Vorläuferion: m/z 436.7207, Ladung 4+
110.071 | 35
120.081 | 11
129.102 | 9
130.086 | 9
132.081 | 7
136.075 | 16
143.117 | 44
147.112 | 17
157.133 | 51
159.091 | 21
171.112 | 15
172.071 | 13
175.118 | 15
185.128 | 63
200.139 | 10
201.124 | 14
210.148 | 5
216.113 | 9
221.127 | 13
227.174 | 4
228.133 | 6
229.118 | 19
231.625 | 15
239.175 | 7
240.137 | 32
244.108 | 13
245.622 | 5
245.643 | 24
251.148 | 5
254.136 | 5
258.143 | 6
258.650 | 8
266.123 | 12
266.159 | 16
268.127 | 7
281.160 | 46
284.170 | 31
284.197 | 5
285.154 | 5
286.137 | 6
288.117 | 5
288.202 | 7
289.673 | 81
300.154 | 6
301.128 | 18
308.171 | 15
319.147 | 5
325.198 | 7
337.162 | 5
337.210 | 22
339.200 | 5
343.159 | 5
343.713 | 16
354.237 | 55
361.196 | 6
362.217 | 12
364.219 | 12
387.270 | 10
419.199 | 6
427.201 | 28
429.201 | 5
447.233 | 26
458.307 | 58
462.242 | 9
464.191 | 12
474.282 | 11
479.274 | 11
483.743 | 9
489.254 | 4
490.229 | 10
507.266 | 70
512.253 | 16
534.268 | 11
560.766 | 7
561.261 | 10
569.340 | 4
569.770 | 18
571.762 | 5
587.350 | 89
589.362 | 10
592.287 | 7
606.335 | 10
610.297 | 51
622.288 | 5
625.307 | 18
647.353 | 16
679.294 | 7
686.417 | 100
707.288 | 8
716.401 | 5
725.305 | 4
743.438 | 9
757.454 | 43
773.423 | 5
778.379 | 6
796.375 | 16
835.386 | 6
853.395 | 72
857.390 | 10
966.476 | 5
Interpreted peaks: {"y6+": 853.40, "b5+": 507.27, "y4+": 610.30, "a2+": 143.12, "imm(H)": 110.07, "y2+": 284.17, "y6++": 427.20, "y3+": 447.23, "imm(W)": 159.09, "y9++": 569.77, "y1+": 147.11, "y2-H2O+": 266.16, "y5+": 796.38, "imm(Y)": 136.08, "y8++": 512.25, "b2+": 171.11, "b3+": 308.17, "internal YYH": 464.19, "a5+": 479.27, "b6+": 606.34, "y1-H2O+": 129.10, "y7++": 483.74, "y1-NH3+": 130.09, "y4-H2O+": 592.29, "internal AVN[Deamidated]": 286.14, "b4-NH3+": 419.20, "internal GLG": 228.13, "b8+": 778.38, "internal AVN[Deamidated]G": 343.16, "b5++": 254.14, "b5-NH3++": 245.62, "y7+": 966.48, "internal HQA": 337.16, "b5-H2O+": 489.25}
Sequence: GLHQAVN[Deamidated]GLGWYYHK
Estimated confidence: very strong, 99%
Close rivals: none
PTMs: deamidation on N7
Monoisotopic mass: 1742.8529 Da
Backbone bonds with an ion: 12 of 14
Organism: Homo sapiens
Neutral mass: 1742.854 Da

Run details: Species sampled: Homo sapiens. The sample was digested using trypsin. Precursor fragmentation: HCD.